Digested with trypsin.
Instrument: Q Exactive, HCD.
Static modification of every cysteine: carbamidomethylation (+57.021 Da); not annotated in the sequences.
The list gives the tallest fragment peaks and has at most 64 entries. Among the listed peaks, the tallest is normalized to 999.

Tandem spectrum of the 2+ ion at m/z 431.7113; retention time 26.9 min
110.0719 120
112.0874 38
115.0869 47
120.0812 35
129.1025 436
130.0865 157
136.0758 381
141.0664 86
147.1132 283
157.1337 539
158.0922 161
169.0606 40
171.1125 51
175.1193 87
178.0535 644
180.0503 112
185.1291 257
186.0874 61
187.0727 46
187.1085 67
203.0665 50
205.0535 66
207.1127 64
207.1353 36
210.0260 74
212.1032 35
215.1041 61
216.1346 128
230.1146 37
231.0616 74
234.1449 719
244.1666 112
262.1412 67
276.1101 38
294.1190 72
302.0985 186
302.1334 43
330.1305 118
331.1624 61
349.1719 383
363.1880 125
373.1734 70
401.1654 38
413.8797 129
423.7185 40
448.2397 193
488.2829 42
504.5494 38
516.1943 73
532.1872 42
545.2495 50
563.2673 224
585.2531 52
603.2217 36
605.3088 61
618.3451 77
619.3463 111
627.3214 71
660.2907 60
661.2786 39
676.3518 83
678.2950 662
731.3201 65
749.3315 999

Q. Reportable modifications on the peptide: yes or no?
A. No.

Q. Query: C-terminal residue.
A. That is lysine (K).

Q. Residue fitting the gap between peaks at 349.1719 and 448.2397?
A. gap=99.0678; residue=valine (V); residue mass=99.0684

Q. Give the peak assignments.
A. y1 = 147.1132, y2 = 234.1449, y3 = 349.1719, y4 = 448.2397, y5 = 563.2673, y6 = 678.2950, y7 = 749.3315, b2 = 185.1291, y1-H2O = 129.1025, y1-NH3 = 130.0865, y2-H2O = 216.1346, y3-H2O = 331.1624, y7-H2O = 731.3201, a2 = 157.1337, internal AD = 187.0727, internal DV-CO = 187.1085, internal DS = 203.0665, internal DV = 215.1041, internal DD = 231.0616, internal ADD = 302.0985, internal VDS = 302.1334, internal DDV = 330.1305, internal ADDV = 401.1654

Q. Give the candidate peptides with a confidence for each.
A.
  IADDVDSK	0.99